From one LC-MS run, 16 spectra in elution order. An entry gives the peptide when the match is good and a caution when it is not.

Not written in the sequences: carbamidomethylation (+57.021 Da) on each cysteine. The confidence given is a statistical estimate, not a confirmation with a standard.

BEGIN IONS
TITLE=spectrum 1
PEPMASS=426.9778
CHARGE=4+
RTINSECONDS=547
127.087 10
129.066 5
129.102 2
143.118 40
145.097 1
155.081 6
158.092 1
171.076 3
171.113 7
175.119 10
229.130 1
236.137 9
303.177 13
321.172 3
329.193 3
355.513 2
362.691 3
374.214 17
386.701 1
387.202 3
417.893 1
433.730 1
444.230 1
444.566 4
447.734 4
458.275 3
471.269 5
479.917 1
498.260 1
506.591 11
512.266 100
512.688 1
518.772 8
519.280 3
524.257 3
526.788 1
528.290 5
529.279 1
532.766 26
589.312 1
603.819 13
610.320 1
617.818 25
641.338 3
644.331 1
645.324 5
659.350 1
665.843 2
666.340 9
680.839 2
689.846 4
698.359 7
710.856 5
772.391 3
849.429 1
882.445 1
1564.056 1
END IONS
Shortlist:
1) GLPGERGRP[+15.9949]GAP[+15.9949]GPAGAR, probability 0.40
2) GLP[+15.9949]GERGRPGAP[+15.9949]GPAGAR, probability 0.30
3) none of these, probability 0.30
These differ only in where the modification sits.
Marked peaks, assuming the first:
| m/z | ion |
|---|---|
| 127.087 | internal PG-CO |
| 129.066 | internal GA |
| 143.118 | a2+ |
| 155.081 | internal PG |
| 158.092 | y1-NH3+ |
| 171.076 | internal P[+15.9949]G |
| 171.113 | b2+ |
| 175.119 | y1+ |
| 229.130 | y2-NH3+ |
| 236.137 | y5++ |
| 303.177 | y3+ |
| 321.172 | y7++ |
| 374.214 | y4+ |
| 417.893 | y13+++ |
| 444.566 | b14+++ |
| 471.269 | y5+ |
| 479.917 | y15+++ |
| 512.266 | y16+++ |
| 528.290 | y6+ |
| 589.312 | b12++ |
| 617.818 | b13++ |
| 641.338 | y7+ |
| 666.340 | b14++ |
| 710.856 | y15-NH3++ |
| 882.445 | y10+ |

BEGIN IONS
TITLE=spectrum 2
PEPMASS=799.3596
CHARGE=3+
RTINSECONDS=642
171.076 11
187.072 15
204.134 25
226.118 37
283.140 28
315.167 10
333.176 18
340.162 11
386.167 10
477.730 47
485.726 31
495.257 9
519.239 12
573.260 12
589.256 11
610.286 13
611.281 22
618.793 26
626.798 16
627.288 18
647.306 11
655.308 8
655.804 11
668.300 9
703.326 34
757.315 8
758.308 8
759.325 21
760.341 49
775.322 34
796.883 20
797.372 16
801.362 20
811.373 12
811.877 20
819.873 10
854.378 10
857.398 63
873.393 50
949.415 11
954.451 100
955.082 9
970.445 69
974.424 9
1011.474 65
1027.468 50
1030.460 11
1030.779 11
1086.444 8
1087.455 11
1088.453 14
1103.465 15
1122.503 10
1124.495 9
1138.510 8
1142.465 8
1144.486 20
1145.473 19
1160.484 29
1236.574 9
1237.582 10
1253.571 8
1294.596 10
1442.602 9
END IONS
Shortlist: not identified

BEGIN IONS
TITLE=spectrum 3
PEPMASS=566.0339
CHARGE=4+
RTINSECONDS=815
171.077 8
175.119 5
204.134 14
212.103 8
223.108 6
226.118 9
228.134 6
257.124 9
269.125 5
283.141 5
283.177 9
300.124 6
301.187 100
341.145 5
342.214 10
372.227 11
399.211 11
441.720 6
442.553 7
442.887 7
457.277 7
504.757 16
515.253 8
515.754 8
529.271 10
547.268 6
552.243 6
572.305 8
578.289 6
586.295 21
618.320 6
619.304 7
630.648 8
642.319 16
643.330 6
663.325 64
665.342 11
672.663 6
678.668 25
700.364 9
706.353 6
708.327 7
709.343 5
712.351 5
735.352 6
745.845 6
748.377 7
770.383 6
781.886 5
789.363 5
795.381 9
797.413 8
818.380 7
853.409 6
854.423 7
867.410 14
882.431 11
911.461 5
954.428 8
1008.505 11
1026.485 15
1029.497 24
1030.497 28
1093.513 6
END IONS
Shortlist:
1) GGLGSP[+15.9949]GPKGDKGEPGGPGADGVPGK, probability 0.30
2) none of these, probability 0.70
Marked peaks:
| m/z | ion |
|---|---|
| 204.134 | y2+ |
| 212.103 | internal PGG |
| 226.118 | internal PGA |
| 228.134 | b3+ |
| 269.125 | internal GGPG |
| 283.141 | internal GPGA |
| 283.177 | y3-H2O+ |
| 301.187 | y3+ |
| 341.145 | internal GEPG |
| 399.211 | y9++ |
| 457.277 | y5+ |
| 504.757 | y12++ |
| 572.305 | y6+ |
| 630.648 | y21+++ |
| 678.668 | y23+++ |
| 700.364 | y8+ |
| 797.413 | y9+ |
| 911.461 | y11+ |
| 1008.505 | y12+ |
| 1029.497 | b24++ |

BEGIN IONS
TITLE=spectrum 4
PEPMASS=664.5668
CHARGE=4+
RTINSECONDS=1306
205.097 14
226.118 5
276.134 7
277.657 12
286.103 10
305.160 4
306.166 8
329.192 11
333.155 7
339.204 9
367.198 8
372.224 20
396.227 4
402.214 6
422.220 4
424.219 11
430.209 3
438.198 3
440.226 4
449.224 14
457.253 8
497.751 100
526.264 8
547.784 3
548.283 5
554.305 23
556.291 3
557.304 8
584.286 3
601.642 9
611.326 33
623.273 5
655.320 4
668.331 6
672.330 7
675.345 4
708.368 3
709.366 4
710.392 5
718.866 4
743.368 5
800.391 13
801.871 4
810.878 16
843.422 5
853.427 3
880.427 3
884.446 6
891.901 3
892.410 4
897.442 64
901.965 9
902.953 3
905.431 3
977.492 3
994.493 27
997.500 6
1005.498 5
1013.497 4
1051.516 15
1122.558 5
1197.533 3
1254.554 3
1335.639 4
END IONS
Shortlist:
1) GAPGDRGEP[+15.9949]GPPGPAGFAGPPGADGQPGAK, probability 0.15
2) GAPGDRGEPGPP[+15.9949]GPAGFAGPPGADGQPGAK, probability 0.15
3) GAP[+15.9949]GDRGEPGPPGPAGFAGPPGADGQPGAK, probability 0.05
4) none of these, probability 0.65
These differ only in where the modification sits.
Marked peaks, assuming the first:
| m/z | ion |
|---|---|
| 205.097 | internal GF |
| 226.118 | b3+ |
| 276.134 | internal AGF |
| 333.155 | internal GFAG |
| 372.224 | y4+ |
| 438.198 | internal PPGAD |
| 449.224 | y10++ |
| 497.751 | y11++ |
| 526.264 | y12++ |
| 557.304 | y6+ |
| 672.330 | y7+ |
| 743.368 | y8+ |
| 800.391 | y9+ |
| 897.442 | y10+ |
| 994.493 | y11+ |
| 1051.516 | y12+ |
| 1122.558 | y13+ |

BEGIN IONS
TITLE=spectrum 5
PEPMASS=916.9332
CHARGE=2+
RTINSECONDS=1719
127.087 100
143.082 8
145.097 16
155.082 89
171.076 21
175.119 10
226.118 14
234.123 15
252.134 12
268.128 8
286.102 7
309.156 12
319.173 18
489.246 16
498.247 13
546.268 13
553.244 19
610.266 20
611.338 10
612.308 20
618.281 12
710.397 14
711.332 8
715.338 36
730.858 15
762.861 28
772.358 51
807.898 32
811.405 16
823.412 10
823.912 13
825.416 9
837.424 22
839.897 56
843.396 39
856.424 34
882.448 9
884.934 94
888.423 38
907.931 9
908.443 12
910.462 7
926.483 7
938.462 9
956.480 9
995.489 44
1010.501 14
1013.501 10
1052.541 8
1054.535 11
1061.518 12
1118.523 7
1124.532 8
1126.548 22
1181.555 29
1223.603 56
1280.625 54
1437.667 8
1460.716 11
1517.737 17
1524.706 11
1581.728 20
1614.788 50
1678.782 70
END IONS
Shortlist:
1) GPPGPM[+15.9949]GPP[+15.9949]GLAGPP[+15.9949]GESGR, probability 0.40
2) GPPGP[+15.9949]MGPP[+15.9949]GLAGPP[+15.9949]GESGR, probability 0.35
3) none of these, probability 0.25
These differ only in where the modification sits.
Marked peaks, assuming the first:
| m/z | ion |
|---|---|
| 127.087 | a2+ |
| 143.082 | internal P[+15.9949]G-CO |
| 155.082 | b2+ |
| 171.076 | internal P[+15.9949]G |
| 175.119 | y1+ |
| 226.118 | internal AGP |
| 234.123 | b3-H2O+ |
| 252.134 | b3+ |
| 268.128 | internal GPP[+15.9949] |
| 309.156 | b4+ |
| 319.173 | y3+ |
| 489.246 | b6-CH4SO+ |
| 498.247 | y11-H2O++ |
| 546.268 | b7-CH4SO+ |
| 553.244 | b6+ |
| 610.266 | b7+ |
| 612.308 | y13++ |
| 618.281 | y6+ |
| 715.338 | y7+ |
| 730.858 | y16-CH4SO++ |
| 762.861 | y16++ |
| 772.358 | y8+ |
| 807.898 | y18-CH4SO++ |
| 839.897 | y18++ |
| 843.396 | y9+ |
| 856.424 | y19-CH4SO++ |
| 884.934 | precursor-CH4SO++ |
| 888.423 | y19++ |
| 907.931 | precursor-H2O++ |
| 938.462 | y10-H2O+ |
| 956.480 | y10+ |
| 995.489 | y11-H2O+ |
| 1013.501 | y11+ |
| 1054.535 | b13-CH4SO+ |
| 1061.518 | b12+ |
| 1118.523 | b13+ |
| 1126.548 | y12+ |
| 1223.603 | y13+ |
| 1280.625 | y14+ |
| 1460.716 | y16-CH4SO+ |
| 1517.737 | y17-CH4SO+ |
| 1524.706 | y16+ |
| 1581.728 | y17+ |
| 1614.788 | y18-CH4SO+ |
| 1678.782 | y18+ |

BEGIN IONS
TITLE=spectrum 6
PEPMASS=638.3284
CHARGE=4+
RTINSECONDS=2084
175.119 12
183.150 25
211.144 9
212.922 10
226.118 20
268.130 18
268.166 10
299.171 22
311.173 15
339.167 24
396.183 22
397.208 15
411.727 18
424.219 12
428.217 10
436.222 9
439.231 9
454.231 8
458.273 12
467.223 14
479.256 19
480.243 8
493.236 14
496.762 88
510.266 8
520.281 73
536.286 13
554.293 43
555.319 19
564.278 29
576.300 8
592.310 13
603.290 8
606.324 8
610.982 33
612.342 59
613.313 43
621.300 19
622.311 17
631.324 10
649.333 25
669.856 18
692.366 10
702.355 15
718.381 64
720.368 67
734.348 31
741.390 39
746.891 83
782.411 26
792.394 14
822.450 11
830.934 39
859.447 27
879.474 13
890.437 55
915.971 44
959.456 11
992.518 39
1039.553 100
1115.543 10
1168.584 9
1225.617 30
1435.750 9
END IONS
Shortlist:
1) VGPP[+15.9949]GPAGAP[+15.9949]GPAGPLGEP[+15.9949]GKEGPP[+15.9949]GLR, probability 0.65
2) none of these, probability 0.35
Marked peaks:
| m/z | ion |
|---|---|
| 175.119 | y1+ |
| 183.150 | internal PL-CO |
| 211.144 | internal PL |
| 226.118 | internal GPA |
| 268.130 | internal GPP[+15.9949] |
| 268.166 | internal GPL |
| 299.171 | internal P[+15.9949]GK |
| 339.167 | internal P[+15.9949]GPA |
| 397.208 | internal PLGE |
| 424.219 | b5+ |
| 428.217 | internal EP[+15.9949]GK |
| 436.222 | internal PP[+15.9949]GPA |
| 458.273 | y4+ |
| 467.223 | internal P[+15.9949]GPAGA |
| 479.256 | y14+++ |
| 520.281 | y10++ |
| 554.293 | y17+++ |
| 592.310 | b7+ |
| 610.982 | y19+++ |
| 612.342 | y6+ |
| 613.313 | y12++ |
| 631.324 | b8-H2O+ |
| 649.333 | b8+ |
| 669.856 | y13++ |
| 702.355 | b9-H2O+ |
| 718.381 | y14++ |
| 720.368 | b9+ |
| 741.390 | y7+ |
| 746.891 | y15++ |
| 782.411 | y16++ |
| 830.934 | y17++ |
| 859.447 | y18++ |
| 890.437 | b11+ |
| 915.971 | y19++ |
| 1039.553 | y10+ |
| 1115.543 | b14+ |
| 1225.617 | y12+ |
| 1435.750 | y14+ |

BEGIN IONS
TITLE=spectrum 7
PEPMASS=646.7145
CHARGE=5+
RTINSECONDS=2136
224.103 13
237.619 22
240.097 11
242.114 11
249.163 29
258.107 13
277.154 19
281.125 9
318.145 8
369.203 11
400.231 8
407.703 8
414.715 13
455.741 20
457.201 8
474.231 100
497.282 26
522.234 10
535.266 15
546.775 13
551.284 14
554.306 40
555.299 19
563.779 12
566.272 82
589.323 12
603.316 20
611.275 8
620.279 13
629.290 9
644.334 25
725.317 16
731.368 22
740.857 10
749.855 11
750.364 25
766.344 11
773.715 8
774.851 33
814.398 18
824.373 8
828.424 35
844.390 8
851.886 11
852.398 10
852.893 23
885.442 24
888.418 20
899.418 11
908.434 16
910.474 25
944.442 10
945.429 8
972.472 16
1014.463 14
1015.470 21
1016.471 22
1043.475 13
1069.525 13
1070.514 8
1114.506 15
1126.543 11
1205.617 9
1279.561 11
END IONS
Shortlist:
1) GPSGP[+15.9949]P[+15.9949]GPDGNKGEP[+15.9949]GVVGAVGTAGPSGPSGLP[+15.9949]GER, probability 0.15
2) GPSGPP[+15.9949]GP[+15.9949]DGNKGEP[+15.9949]GVVGAVGTAGPSGPSGLP[+15.9949]GER, probability 0.15
3) none of these, probability 0.70
These differ only in where the modification sits.
Marked peaks, assuming the first:
| m/z | ion |
|---|---|
| 224.103 | b3-H2O+ |
| 237.619 | y4++ |
| 240.097 | internal SGP[+15.9949]-H2O |
| 242.114 | b3+ |
| 258.107 | internal SGP[+15.9949] |
| 281.125 | b4-H2O+ |
| 414.715 | y8++ |
| 457.201 | y4-NH3+ |
| 474.231 | y4+ |
| 535.266 | y11++ |
| 563.779 | y12++ |
| 644.334 | y6+ |
| 725.317 | b16++ |
| 731.368 | y7+ |
| 766.344 | b17-NH3++ |
| 774.851 | b17++ |
| 824.373 | b18++ |
| 828.424 | y8+ |
| 844.390 | b19-NH3++ |
| 852.893 | b19++ |
| 885.442 | y9+ |
| 888.418 | b20++ |
| 910.474 | y21-H2O++ |
| 972.472 | y10+ |
| 1069.525 | y11+ |
| 1126.543 | y12+ |
| 1279.561 | b14+ |

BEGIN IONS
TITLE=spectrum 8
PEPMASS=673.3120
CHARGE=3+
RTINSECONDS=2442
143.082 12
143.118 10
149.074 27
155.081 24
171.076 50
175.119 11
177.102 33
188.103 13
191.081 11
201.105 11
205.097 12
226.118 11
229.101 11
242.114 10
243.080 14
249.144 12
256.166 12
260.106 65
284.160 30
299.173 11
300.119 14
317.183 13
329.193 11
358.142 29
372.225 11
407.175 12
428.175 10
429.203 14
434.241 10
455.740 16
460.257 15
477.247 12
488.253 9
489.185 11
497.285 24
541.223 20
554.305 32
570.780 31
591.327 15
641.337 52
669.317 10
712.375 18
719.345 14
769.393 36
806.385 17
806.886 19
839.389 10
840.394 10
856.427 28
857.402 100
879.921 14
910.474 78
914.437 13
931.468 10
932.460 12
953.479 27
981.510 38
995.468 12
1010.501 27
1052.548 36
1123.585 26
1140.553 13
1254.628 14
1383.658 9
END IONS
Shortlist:
1) MQFPMEMAAAP[+15.9949]GRP[+15.9949]GPP[+15.9949]GK, probability 0.60
2) none of these, probability 0.40
Marked peaks:
| m/z | ion |
|---|---|
| 242.114 | internal AP[+15.9949]G |
| 243.080 | b2-NH3+ |
| 260.106 | b2+ |
| 299.173 | y3-H2O+ |
| 317.183 | y3+ |
| 358.142 | internal PME |
| 407.175 | b3+ |
| 455.740 | y9++ |
| 489.185 | internal PMEM |
| 806.385 | y16++ |
| 806.886 | y16++ isotope |
| 879.921 | y17++ |
| 910.474 | y9+ |
| 981.510 | y10+ |
| 1052.548 | y11+ |
| 1123.585 | y12+ |
| 1254.628 | y13+ |
| 1383.658 | y14+ |

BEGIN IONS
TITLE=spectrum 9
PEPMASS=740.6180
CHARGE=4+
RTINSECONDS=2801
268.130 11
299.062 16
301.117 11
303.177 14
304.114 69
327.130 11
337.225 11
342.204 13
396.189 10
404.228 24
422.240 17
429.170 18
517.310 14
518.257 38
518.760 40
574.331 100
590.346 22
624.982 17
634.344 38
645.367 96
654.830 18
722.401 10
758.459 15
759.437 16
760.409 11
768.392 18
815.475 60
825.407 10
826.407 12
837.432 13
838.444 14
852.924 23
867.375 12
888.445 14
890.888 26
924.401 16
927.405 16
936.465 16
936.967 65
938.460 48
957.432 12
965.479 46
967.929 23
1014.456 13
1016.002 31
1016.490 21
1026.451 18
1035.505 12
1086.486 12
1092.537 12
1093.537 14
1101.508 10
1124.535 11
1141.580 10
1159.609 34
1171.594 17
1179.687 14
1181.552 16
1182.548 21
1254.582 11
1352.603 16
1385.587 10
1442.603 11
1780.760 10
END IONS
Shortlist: no reliable match

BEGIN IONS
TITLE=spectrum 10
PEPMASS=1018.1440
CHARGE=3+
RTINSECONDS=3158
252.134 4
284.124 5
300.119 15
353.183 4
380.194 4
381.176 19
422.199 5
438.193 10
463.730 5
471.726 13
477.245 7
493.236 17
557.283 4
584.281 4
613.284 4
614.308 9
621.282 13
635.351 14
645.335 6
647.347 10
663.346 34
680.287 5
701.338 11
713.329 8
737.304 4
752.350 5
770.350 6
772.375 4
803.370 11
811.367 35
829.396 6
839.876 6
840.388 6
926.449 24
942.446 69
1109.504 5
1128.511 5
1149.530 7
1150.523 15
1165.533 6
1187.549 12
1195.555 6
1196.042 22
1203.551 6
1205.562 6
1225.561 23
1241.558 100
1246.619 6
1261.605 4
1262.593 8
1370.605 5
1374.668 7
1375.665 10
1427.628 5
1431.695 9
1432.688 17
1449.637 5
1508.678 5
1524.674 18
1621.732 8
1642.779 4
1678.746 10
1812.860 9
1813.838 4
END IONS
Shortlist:
1) GLP[+15.9949]GPPGAPGPQGFQGPPGEP[+15.9949]GEP[+15.9949]GASGPMGPR, probability 0.20
2) GLPGPP[+15.9949]GAPGPQGFQGPPGEP[+15.9949]GEP[+15.9949]GASGPMGPR, probability 0.20
3) none of these, probability 0.60
These differ only in where the modification sits.
Marked peaks, assuming the first:
| m/z | ion |
|---|---|
| 252.134 | internal GPP |
| 284.124 | internal PGE |
| 300.119 | internal GEP[+15.9949] |
| 380.194 | internal PGPQ |
| 381.176 | internal PPGE |
| 471.726 | y10++ |
| 477.245 | internal PPGAPG |
| 557.283 | y5+ |
| 584.281 | internal PGPQGF |
| 614.308 | y6+ |
| 621.282 | y13++ |
| 635.351 | a8+ |
| 645.335 | b8-H2O+ |
| 663.346 | b8+ |
| 701.338 | y7+ |
| 772.375 | y8+ |
| 811.367 | y17++ |
| 829.396 | y9+ |
| 839.876 | y18++ |
| 942.446 | y10+ |
| 1109.504 | y23-H2O++ |
| 1128.511 | y12+ |
| 1195.555 | y25++ |
| 1241.558 | y13+ |
| 1246.619 | b14+ |
| 1370.605 | y14+ |
| 1374.668 | b15+ |
| 1375.665 | b15+ isotope |
| 1427.628 | y15+ |
| 1431.695 | b16+ |
| 1524.674 | y16+ |
| 1621.732 | y17+ |
| 1678.746 | y18+ |

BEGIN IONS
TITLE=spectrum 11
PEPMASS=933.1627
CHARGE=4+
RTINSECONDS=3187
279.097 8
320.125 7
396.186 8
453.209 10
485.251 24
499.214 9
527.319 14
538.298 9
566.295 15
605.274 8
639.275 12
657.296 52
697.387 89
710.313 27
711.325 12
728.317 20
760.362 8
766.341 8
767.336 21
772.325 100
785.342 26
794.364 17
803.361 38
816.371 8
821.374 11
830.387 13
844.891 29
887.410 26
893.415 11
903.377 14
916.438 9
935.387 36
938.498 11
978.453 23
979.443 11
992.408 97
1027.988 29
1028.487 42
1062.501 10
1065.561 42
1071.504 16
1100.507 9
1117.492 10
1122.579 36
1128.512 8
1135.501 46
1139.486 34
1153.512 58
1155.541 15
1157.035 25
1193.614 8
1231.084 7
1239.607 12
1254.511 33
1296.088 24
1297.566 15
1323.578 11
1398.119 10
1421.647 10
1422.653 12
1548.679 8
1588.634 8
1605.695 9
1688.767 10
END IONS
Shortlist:
1) GPQGHQGPAGPP[+15.9949]GPP[+15.9949]GPP[+15.9949]GPP[+15.9949]GVSGGGYDFGYDGDFYR, probability 0.60
2) GPQGHQGPAGP[+15.9949]P[+15.9949]GPPGPP[+15.9949]GPP[+15.9949]GVSGGGYDFGYDGDFYR, probability 0.05
3) none of these, probability 0.35
These differ only in where the modification sits.
Marked peaks, assuming the first:
| m/z | ion |
|---|---|
| 279.097 | internal YD |
| 320.125 | internal DFG |
| 485.251 | y3+ |
| 605.274 | b6+ |
| 657.296 | y5+ |
| 711.325 | b16++ |
| 772.325 | y6+ |
| 816.371 | b18++ |
| 830.387 | b9+ |
| 844.891 | b19++ |
| 887.410 | b10+ |
| 893.415 | b20++ |
| 935.387 | y7+ |
| 978.453 | b22++ |
| 992.408 | y8+ |
| 1027.988 | b23++ |
| 1028.487 | b23++ isotope |
| 1062.501 | b24-H2O++ |
| 1071.504 | b24++ |
| 1128.512 | b26++ |
| 1139.486 | y9+ |
| 1157.035 | b27++ |
| 1254.511 | y10+ |
| 1296.088 | b29++ |
| 1398.119 | b31++ |
| 1421.647 | b16+ |
| 1422.653 | b16+ isotope |
| 1588.634 | y14+ |
| 1688.767 | b19+ |

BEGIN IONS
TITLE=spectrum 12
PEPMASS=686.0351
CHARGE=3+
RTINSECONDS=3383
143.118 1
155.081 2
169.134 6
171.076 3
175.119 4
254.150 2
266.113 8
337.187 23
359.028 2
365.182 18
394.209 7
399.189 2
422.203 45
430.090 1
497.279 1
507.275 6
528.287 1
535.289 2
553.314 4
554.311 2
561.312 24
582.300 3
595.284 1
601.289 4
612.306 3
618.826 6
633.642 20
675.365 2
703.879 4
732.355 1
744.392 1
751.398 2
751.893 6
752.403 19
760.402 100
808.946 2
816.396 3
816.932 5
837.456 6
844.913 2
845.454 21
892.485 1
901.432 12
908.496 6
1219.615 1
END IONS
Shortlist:
1) EGPVGLPGIDGRP[+15.9949]GPIGPAGAR, probability 0.35
2) none of these, probability 0.65
Marked peaks:
| m/z | ion |
|---|---|
| 175.119 | y1+ |
| 254.150 | internal GPV |
| 266.113 | b3-H2O+ |
| 365.182 | b4-H2O+ |
| 422.203 | b5-H2O+ |
| 528.287 | y6+ |
| 535.289 | b6-H2O+ |
| 561.312 | y12++ |
| 618.826 | y13++ |
| 675.365 | y14++ |
| 703.879 | y15++ |
| 752.403 | y16++ |
| 808.946 | y17++ |
| 837.456 | y18++ |
| 908.496 | y10+ |
| 1219.615 | y13-NH3+ |

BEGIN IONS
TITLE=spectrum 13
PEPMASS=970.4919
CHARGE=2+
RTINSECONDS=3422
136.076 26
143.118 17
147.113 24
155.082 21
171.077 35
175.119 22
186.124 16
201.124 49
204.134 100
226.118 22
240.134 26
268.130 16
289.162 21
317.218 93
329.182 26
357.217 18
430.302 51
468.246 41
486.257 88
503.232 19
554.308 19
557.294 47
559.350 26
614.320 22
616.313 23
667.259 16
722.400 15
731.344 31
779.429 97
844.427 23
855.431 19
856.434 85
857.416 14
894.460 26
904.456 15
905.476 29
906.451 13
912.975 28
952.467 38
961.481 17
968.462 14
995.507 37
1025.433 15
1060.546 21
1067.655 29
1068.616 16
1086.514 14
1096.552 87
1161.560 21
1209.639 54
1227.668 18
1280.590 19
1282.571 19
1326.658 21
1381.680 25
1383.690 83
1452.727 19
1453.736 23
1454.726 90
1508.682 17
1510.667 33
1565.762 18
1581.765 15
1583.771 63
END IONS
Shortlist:
1) DIKEAGN[+0.9840]ITTDGYEILGK as its M+2 isotope, probability 0.90
Source protein: Collagen alpha-1(XII) chain (COL12A1, Q99715) | Order not shown by the fragments: D1-I2
Marked peaks:
| m/z | ion |
|---|---|
| 136.076 | imm Y |
| 147.113 | y1+ |
| 186.124 | y2-H2O+ |
| 201.124 | a2+ |
| 204.134 | y2+ |
| 317.218 | y3+ |
| 329.182 | internal KEA |
| 357.217 | b3+ |
| 430.302 | y4+ |
| 468.246 | b4-H2O+ |
| 486.257 | b4+ |
| 557.294 | b5+ |
| 559.350 | y5+ |
| 614.320 | b6+ |
| 722.400 | y6+ |
| 779.429 | y7+ |
| 855.431 | y16++ |
| 894.460 | y8+ |
| 995.507 | y9+ |
| 1096.552 | y10+ |
| 1209.639 | y11+ |
| 1381.680 | y13+ |
| 1452.727 | y14+ |
| 1453.736 | y14+ isotope |
| 1454.726 | y14+ 2nd isotope |
| 1508.682 | b14+ |
| 1581.765 | y15+ |

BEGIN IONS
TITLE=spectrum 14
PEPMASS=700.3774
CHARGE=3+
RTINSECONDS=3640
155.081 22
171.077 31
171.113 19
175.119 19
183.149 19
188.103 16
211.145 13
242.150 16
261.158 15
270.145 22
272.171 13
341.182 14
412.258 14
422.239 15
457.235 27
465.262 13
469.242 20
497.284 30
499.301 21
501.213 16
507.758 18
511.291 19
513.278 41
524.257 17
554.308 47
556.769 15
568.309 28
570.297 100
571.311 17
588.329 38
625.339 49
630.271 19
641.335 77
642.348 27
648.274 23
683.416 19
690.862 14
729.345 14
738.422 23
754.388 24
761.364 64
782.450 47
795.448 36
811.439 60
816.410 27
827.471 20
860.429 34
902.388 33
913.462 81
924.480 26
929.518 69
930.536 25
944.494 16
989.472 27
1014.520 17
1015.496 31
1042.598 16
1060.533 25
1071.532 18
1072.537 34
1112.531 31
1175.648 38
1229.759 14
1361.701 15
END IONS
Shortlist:
1) GLP[+15.9949]GVAGAVGEPGPLGIAGPP[+15.9949]GAR, probability 0.50
2) GLP[+15.9949]GVAGAVGEP[+15.9949]GPLGIAGPPGAR, probability 0.20
3) none of these, probability 0.30
These differ only in where the modification sits.
Marked peaks, assuming the first:
| m/z | ion |
|---|---|
| 171.113 | b2+ |
| 175.119 | y1+ |
| 242.150 | internal GIA |
| 270.145 | internal P[+15.9949]GV |
| 341.182 | b4+ |
| 422.239 | b5-H2O+ |
| 469.242 | internal P[+15.9949]GVAGA |
| 511.291 | b6+ |
| 513.278 | y5+ |
| 568.309 | b7+ |
| 570.297 | y6+ |
| 588.329 | y13++ |
| 641.335 | y7+ |
| 738.422 | b9+ |
| 795.448 | b10+ |
| 811.439 | y9+ |
| 924.480 | b11+ |
| 1060.533 | b13-H2O+ |
| 1175.648 | y13+ |
| 1361.701 | y15+ |

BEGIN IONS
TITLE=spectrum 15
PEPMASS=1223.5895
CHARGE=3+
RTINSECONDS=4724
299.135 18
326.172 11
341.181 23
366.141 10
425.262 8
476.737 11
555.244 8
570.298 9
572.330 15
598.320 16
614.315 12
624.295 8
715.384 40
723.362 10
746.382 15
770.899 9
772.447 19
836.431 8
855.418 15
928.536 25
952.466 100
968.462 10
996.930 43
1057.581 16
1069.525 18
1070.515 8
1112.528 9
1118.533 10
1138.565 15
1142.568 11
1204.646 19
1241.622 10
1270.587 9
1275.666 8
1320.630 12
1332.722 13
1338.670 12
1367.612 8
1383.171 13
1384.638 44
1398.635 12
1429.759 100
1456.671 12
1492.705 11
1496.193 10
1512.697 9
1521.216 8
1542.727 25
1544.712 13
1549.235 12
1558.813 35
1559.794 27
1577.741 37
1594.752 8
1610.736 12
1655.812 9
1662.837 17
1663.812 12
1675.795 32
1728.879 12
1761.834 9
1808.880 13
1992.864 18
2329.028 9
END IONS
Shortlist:
1) GMNALHVLEM[+15.9949]SANPLDNN[+0.9840]GIEPGAFEGVTVFHIR as its M+2 isotope, probability 0.70
2) GMNALHVLEM[+15.9949]SANPLDN[+0.9840]NGIEPGAFEGVTVFHIR as its M+2 isotope, probability 0.15
3) none of these, probability 0.15
Source protein: Asporin (ASPN, Q9BXN1)
Marked peaks, assuming the first:
| m/z | ion |
|---|---|
| 326.172 | internal PLD |
| 425.262 | y3+ |
| 555.244 | internal PLDNN[+0.9840] |
| 572.330 | y4+ |
| 624.295 | b6+ |
| 715.384 | y13++ |
| 723.362 | b7+ |
| 770.899 | y14-H2O++ |
| 772.447 | y6+ |
| 928.536 | y8+ |
| 1057.581 | y9+ |
| 1112.528 | b10+ |
| 1204.646 | y10+ |
| 1270.587 | b12+ |
| 1320.630 | b13-CH4SO+ |
| 1332.722 | y12+ |
| 1367.612 | b13-NH3+ |
| 1384.638 | b13+ |
| 1398.635 | b27++ |
| 1429.759 | y13+ |
| 1558.813 | y14+ |
| 1577.741 | b15-NH3+ |

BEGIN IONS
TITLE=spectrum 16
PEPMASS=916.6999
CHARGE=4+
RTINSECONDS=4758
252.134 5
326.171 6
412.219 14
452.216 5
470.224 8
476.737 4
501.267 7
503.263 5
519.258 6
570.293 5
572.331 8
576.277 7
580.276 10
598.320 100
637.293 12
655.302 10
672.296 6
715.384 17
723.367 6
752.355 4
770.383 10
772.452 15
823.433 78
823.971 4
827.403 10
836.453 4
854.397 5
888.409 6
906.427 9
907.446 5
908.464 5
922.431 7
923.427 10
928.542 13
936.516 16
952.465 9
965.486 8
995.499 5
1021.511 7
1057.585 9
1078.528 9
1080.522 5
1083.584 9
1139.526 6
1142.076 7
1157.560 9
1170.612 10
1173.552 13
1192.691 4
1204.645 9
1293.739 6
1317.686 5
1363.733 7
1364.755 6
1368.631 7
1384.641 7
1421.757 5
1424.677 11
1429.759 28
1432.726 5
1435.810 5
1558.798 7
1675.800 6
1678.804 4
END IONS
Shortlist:
1) TGDAGPVGPPGPP[+15.9949]GPPGPPGPPSAGFDFSFLPQPPQEK, probability 0.20
2) TGDAGPVGPP[+15.9949]GPPGPPGPPGPPSAGFDFSFLPQPPQEK, probability 0.10
3) TGDAGPVGPPGPPGPP[+15.9949]GPPGPPSAGFDFSFLPQPPQEK, probability 0.05
4) none of these, probability 0.65
These differ only in where the modification sits.
Marked peaks, assuming the first:
| m/z | ion |
|---|---|
| 252.134 | internal GPP |
| 412.219 | y7++ |
| 452.216 | internal PPQE |
| 501.267 | y4+ |
| 503.263 | internal PPGPPG |
| 519.258 | internal PPGPP[+15.9949]G |
| 580.276 | b7-H2O+ |
| 598.320 | y5+ |
| 637.293 | b8-H2O+ |
| 655.302 | b8+ |
| 752.355 | b9+ |
| 823.433 | y7+ |
| 888.409 | b11-H2O+ |
| 906.427 | b11+ |
| 936.516 | y8+ |
| 1083.584 | y9+ |
| 1170.612 | y10+ |
| 1173.552 | b14+ |
| 1317.686 | y11+ |
| 1424.677 | b17+ |
| 1432.726 | y12+ |
| 1675.800 | b20+ |

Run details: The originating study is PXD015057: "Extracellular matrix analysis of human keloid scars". This sample is of Homo sapiens origin. The enzyme used for digestion was trypsin. MS/MS acquired on Q Exactive.